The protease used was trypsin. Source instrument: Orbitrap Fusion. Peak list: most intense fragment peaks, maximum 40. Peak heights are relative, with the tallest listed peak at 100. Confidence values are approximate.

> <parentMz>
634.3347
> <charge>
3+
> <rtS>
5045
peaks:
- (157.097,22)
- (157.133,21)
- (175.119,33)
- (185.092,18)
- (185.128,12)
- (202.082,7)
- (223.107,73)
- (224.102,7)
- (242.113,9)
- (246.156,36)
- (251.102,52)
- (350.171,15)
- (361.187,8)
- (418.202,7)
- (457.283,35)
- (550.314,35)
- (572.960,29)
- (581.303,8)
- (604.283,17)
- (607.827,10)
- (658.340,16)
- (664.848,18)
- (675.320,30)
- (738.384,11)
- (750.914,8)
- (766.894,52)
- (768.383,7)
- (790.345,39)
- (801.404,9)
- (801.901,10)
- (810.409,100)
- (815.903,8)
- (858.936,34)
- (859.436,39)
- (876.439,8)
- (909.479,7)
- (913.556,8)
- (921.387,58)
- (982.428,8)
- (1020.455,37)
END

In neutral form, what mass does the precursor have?
Computed: 1899.982 Da. Method: (m/z − 1.00728) × 3.

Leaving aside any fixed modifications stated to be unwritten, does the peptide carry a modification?
No modifications to list.

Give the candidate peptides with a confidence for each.
LAPSGFNDADQLEIVRR (0.99)

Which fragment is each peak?
175.119 [y1]; 913.556 [y7]; 457.283 [y7++]; 550.314 [y9++]; 607.827 [y10++]; 664.848 [y11++]; 738.384 [y12++]; 766.894 [y13++]; 810.409 [y14++]; 858.936 [y15++]; 572.960 [y15+++]; 185.128 [b2]; 801.404 [y14-H2O++]; 801.901 [y14-NH3++]; 157.133 [a2]; 157.097 [internal PS-CO]; 185.092 [internal PS]; 224.102 [internal PSG-H2O]; 242.113 [internal PSG]; 859.436 [y15++ 13C]